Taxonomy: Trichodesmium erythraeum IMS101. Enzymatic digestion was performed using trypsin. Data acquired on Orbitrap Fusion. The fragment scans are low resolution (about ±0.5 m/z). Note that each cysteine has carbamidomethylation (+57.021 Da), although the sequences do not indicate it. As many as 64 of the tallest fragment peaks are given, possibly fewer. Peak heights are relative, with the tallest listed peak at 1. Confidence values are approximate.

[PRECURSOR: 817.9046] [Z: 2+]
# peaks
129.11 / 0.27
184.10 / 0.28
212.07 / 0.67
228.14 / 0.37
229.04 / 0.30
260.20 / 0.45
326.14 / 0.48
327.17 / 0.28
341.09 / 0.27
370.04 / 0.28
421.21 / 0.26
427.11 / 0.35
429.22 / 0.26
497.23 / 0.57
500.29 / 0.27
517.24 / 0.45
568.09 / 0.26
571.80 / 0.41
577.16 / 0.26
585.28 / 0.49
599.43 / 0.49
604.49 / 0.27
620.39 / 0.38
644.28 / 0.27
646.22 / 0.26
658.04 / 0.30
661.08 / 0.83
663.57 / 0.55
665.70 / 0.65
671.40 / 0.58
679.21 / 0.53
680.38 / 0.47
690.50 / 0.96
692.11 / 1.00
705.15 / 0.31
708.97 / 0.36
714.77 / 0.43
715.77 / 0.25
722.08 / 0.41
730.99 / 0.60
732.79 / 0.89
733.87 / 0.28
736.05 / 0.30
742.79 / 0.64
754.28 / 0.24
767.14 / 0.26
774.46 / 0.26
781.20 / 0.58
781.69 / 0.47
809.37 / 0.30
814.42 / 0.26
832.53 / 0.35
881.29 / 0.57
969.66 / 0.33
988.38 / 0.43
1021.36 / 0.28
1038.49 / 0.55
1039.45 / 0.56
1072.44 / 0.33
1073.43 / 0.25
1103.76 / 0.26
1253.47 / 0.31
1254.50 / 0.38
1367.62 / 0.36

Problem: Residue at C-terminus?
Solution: It is lysine (K).

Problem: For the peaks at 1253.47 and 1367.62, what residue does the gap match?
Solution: A difference of 114.15 is observed; it matches asparagine (N), residue mass 114.04.

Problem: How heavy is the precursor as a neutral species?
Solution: 1633.795 Da, from (m/z − 1.00728) × 2.

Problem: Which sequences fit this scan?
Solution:
* GLPNNTTQEYQEIK	confident, 99%

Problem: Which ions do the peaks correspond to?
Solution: 129.11 y1-H2O; 260.20 y2; 500.29 y4-NH3; 517.24 y4; 732.79 y12^2; 1021.36 y8-NH3; 1038.49 y8; 1253.47 y10; 1367.62 y11